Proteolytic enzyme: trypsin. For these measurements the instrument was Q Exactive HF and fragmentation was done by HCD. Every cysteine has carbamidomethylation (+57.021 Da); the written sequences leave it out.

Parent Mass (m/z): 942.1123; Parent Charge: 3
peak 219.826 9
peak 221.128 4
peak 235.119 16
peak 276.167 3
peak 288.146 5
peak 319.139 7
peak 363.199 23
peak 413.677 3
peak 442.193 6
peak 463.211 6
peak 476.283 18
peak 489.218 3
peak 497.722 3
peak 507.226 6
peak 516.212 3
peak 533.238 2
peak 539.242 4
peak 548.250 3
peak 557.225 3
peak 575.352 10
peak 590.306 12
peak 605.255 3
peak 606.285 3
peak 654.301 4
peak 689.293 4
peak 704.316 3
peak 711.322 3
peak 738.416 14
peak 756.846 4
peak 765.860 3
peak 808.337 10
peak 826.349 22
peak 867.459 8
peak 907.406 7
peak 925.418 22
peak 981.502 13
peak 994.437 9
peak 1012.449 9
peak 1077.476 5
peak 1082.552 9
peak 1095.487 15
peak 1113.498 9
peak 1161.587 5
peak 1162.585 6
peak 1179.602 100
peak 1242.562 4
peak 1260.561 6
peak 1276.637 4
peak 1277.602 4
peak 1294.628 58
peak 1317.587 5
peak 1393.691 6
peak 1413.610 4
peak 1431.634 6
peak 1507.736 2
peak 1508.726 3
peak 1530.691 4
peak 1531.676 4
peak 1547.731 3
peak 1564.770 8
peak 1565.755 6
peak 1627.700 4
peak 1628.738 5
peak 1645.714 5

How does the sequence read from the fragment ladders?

Precursor m/z = 942.1123, charge = 3+, neutral mass = 2823.315 Da.

y series from the C-terminal end, starting value H2O + H+ (19.018):
y2 276.167: +257.149 = perhaps E + K, or R + T (order unknown)
y3 363.199: +87.032 = S
y4 476.283: +113.084 = L/I
y5 575.352: +99.069 = V
y6 738.416: +163.064 = Y
y7 867.459: +129.043 = E
y8 981.502: +114.043 = N
y9 1082.552: +101.050 = T
y10 1179.602: +97.050 = P
y11 1294.628: +115.026 = D
y12 1393.691: +99.063 = V
y13 1507.736: +114.045 = N
y14 1564.770: +57.034 = G
Difference between MH+ and the last y ion: 1259.55 = a gap, left open

Reading the b ions from the N-terminus, with a proton (1.007) as the start:
b2 235.119: +234.112 = perhaps A + Y, or F + S, or H + P (order unknown)
b? 507.226: +272.107 = a gap, left open
b? 654.301: +147.075 = F
b? 711.322: +57.021 = G
b? 826.349: +115.027 = D
b? 925.418: +99.069 = V
b? 1012.449: +87.031 = S
b? 1113.498: +101.049 = T
b? 1260.561: +147.063 = F
b? 1317.587: +57.026 = G
b? 1431.634: +114.047 = N
b? 1530.691: +99.057 = V
b? 1645.714: +115.023 = D

Partial sequence: (234.112 Da)(272.107 Da)FGDVSTFGNVDPTNEYVLS(257.149 Da). Mass does not tell L from I, so L stands for either.

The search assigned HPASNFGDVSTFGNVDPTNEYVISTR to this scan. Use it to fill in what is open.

234.112: HP, 234.112 by calculation
272.107: ASN, 272.112 by calculation
257.149: TR, 257.149 by calculation
Calculated mass 2823.310 Da; observed 2823.315 Da.

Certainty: 99%
Fragment annotation: 276.167 (y2), 363.199 (y3), 476.283 (y4), 575.352 (y5), 738.416 (y6), 867.459 (y7), 981.502 (y8), 1082.552 (y9), 1179.602 (y10), 590.306 (y10^2+), 1294.628 (y11), 1393.691 (y12), 1507.736 (y13), 1564.770 (y14), 235.119 (b2), 507.226 (b5), 654.301 (b6), 711.322 (b7), 826.349 (b8), 413.677 (b8^2+), 925.418 (b9), 463.211 (b9^2+), 1012.449 (b10), 1113.498 (b11), 1260.561 (b12), 1317.587 (b13), 1431.634 (b14), 1530.691 (b15), 765.860 (b15^2+), 1645.714 (b16), 1161.587 (y10-H2O), 1162.585 (y10-NH3), 1277.602 (y11-NH3), 1547.731 (y14-NH3), 288.146 (b3-H2O), 489.218 (b5-H2O), 319.139 (b6-NH3^2+), 808.337 (b8-H2O), 907.406 (b9-H2O), 994.437 (b10-H2O), 497.722 (b10-H2O^2+), 1095.487 (b11-H2O), 548.250 (b11-H2O^2+), 1242.562 (b12-H2O), 1413.610 (b14-H2O), 756.846 (b15-H2O^2+), 1627.700 (b16-H2O), 442.193 (int PTNE), 605.255 (int PTNEY), 1508.726 (y13 isotope)